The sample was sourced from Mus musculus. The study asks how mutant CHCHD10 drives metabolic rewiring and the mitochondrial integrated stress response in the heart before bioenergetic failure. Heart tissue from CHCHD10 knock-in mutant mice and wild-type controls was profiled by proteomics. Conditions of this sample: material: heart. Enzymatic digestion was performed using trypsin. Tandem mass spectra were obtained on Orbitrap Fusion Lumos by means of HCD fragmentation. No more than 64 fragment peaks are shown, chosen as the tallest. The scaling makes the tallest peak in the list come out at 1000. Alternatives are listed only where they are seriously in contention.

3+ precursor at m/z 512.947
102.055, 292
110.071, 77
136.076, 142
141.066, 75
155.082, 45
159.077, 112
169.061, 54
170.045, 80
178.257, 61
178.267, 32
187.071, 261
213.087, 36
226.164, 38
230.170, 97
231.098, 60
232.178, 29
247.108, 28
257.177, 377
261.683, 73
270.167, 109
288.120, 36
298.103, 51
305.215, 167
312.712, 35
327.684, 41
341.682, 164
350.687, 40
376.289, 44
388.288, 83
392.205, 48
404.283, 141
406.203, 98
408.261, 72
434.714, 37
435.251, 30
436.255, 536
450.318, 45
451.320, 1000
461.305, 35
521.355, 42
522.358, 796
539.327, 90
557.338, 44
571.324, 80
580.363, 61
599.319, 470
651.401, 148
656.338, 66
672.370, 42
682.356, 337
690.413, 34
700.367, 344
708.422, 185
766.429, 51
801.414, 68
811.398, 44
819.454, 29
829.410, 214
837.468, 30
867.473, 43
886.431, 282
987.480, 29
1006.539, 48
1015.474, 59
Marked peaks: y1+ +K[TMTpro] at 451.320, y1++ at 226.164, y2+ +A at 522.358, y2++ at 261.683, y3+ +E at 651.401, y4+ +G at 708.422, y5+ +E at 837.468, b1+ +[TMTpro]-M at 436.255, b2+ +Y at 599.319, b3+ +T at 700.367, b4+ +E at 829.410, b5+ +G at 886.431, b6+ +E at 1015.474, y4-H2O+ at 690.413, y5-H2O+ at 819.454, b3-H2O+ at 682.356, b4-H2O+ at 811.398, a1+ at 408.261, a2+ at 571.324, a3+ at 672.370, a4+ at 801.414, a6+ at 987.480, internal-EG-CO at 159.077, internal-EG-H2O at 169.061, internal-EG at 187.071, internal-TE-H2O at 213.087, internal-TE at 231.098, internal-TEG at 288.120, imm E at 102.055, imm Y at 136.076, intact tag at 305.215
Peptide call: [TMTpro]-MYTEGEAK[TMTpro]
Conf.: 0.99
Mods: a TMTpro tag on the N-terminus and a TMTpro tag on K8; Molecular formula: C55[13C]14H111N11[15N]4O21S; Explained intensity: 72%; Taxon: Mus musculus